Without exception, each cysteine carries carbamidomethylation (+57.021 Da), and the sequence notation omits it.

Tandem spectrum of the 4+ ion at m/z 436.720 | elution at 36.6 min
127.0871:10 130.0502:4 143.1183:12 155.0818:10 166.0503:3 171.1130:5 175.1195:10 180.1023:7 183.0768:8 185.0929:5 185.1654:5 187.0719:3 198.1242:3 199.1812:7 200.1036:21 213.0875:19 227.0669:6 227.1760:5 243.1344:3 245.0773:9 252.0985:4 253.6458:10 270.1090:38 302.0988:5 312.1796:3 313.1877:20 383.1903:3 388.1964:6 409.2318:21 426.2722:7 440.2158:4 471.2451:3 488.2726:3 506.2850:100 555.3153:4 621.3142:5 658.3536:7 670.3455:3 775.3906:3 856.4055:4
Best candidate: AQLLEDEGLGPDPPHR - fairly high
Modified residues: none
Theoretical neutral mass: 1742.8588 Da
Protein: Disabled homolog 2-interacting protein (DAB2IP, Q5VWQ8)
Observed mass: 1742.851 Da
Matched peaks:
| m/z | ion |
|---|---|
| 175.1195 | y1 |
| 312.1796 | y2 |
| 409.2318 | y3 |
| 506.2850 | y4 |
| 253.6458 | y4(2+) |
| 621.3142 | y5 |
| 775.3906 | y7 |
| 388.1964 | y7(2+) |
| 200.1036 | b2 |
| 313.1877 | b3 |
| 426.2722 | b4 |
| 555.3153 | b5 |
| 670.3455 | b6 |
| 856.4055 | b8 |
| 488.2726 | y4-H2O |
| 183.0768 | b2-NH3 |
| 127.0871 | int. GP-CO |
| 143.1183 | int. GL-CO |
| 155.0818 | int. GP |
| 171.1130 | int. GL |
| 185.0929 | int. PD-CO |
| 187.0719 | int. EG |
| 199.1812 | int. LL-CO |
| 213.0875 | int. PD |
| 227.0669 | int. ED-H2O |
| 227.1760 | int. LL |
| 243.1344 | int. LE |
| 245.0773 | int. ED |
| 270.1090 | int. GPD |
| 302.0988 | int. DEG |
| 471.2451 | int. LLED |

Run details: Species of origin: Homo sapiens. Fragmented using HCD.